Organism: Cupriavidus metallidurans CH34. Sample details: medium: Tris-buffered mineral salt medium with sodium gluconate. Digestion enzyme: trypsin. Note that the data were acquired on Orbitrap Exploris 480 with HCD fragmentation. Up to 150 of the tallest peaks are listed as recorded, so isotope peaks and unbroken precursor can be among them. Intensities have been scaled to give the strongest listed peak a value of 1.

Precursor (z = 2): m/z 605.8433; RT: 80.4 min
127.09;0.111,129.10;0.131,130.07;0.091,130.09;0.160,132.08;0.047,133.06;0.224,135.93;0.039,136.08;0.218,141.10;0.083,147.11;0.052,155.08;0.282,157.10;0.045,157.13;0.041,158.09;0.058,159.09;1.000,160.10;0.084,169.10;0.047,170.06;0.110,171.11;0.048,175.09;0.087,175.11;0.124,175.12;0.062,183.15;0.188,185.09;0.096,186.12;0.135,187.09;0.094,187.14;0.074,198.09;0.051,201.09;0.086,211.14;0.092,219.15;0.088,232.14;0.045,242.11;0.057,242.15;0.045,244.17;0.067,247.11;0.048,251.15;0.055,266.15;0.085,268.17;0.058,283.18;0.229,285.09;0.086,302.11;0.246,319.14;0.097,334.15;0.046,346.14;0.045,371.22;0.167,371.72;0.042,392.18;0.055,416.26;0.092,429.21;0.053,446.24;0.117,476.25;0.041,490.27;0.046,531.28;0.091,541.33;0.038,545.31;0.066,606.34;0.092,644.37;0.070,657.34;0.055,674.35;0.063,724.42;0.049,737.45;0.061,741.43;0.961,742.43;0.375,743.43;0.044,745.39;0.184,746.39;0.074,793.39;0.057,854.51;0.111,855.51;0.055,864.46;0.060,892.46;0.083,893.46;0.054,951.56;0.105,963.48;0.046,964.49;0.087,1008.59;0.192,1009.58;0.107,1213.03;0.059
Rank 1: TTGPLPLDQLR (prob. 99%)
Modifications: none | Molecular formula: C53H91N15O17 | Mass error: +0.3 ppm | Share of listed intensity explained: 30% | Bond coverage: 8 of 10 | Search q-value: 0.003 | From protein: C-terminal processing peptidase (ctpA, Q1LRU0) | Precursor neutral mass: 1209.672 Da | Cleavage: one end was not made by the enzyme
Fragment ions: y1 = 175.12; y3 = 416.26; y4 = 531.28; y5 = 644.37; y6 = 741.43; y6++ = 371.22; y7 = 854.51; y8 = 951.56; y9 = 1008.59; y1-NH3 = 158.09; b2-H2O = 185.09; b3-H2O = 242.11; a2 = 175.11; internal GPL = 268.17; y6++ isotope = 371.72; y6 isotope = 742.43; y7 isotope = 855.51